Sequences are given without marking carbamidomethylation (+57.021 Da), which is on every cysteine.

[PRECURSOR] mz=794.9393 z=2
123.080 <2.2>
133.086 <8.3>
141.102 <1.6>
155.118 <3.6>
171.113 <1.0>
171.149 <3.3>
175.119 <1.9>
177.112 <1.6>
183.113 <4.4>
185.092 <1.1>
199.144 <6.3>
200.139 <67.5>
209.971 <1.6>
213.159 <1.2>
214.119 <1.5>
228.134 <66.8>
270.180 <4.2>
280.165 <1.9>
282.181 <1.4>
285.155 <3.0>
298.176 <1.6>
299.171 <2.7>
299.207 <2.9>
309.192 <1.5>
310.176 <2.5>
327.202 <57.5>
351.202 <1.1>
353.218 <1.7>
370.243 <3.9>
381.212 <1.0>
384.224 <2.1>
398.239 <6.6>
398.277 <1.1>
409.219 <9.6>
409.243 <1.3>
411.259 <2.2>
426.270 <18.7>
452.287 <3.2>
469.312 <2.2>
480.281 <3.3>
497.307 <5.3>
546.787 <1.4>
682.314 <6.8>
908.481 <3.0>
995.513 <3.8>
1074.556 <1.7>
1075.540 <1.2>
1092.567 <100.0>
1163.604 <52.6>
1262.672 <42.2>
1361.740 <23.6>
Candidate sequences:
* NIVVAPSILSADFSR - high, 99%
Mods: none
Monoisotopic mass: 1587.8621 Da
Error: +1.3 ppm
Cleavages seen: 9 of 14
Organism: Synechocystis sp.
Residues whose order the peaks leave open: N1-I2, S10-D12, F13-S14
Peaks accounted for:
y10 1092.57
a2 200.14
b2 228.13
b3 327.20
y11 1163.60
y12 1262.67
y13 1361.74
b4 426.27
y3 409.22
y6 682.31
VV internal 199.14
b5 497.31
VVA internal 270.18
y9 995.51
VV-CO internal 171.15
b5-NH3 480.28
y8 908.48
a3 299.21
b3-NH3 310.18
PSIL internal 411.26
a5 469.31
PSI-H2O internal 280.17
y1 175.12
y10-H2O 1074.56
PSI internal 298.18
b3-H2O 309.19
y10^2 546.79
b4-NH3 409.24
y10-NH3 1075.54
IV internal 213.16
a4 398.28
PS internal 185.09
VA internal 171.11

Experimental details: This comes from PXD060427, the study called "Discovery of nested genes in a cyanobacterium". The sample comes from Synechocystis sp. PCC 6803. The sample: strain: PCC 6803; material: cells; genotype: wild type with plasmid pVZ322S expressing Chr1_116115-3xFLAG; treatment: bait: Chr1_116115-3xFLAG; time: 24 h after rhamnose induction; medium: CD medium (high-density cultivation); extract: anti-FLAG co-immunoprecipitation eluate. The protease used was trypsin. MS instrument: Q Exactive HF. Fragment m/z values are singly charged equivalents where a charge could be assigned, and as recorded otherwise.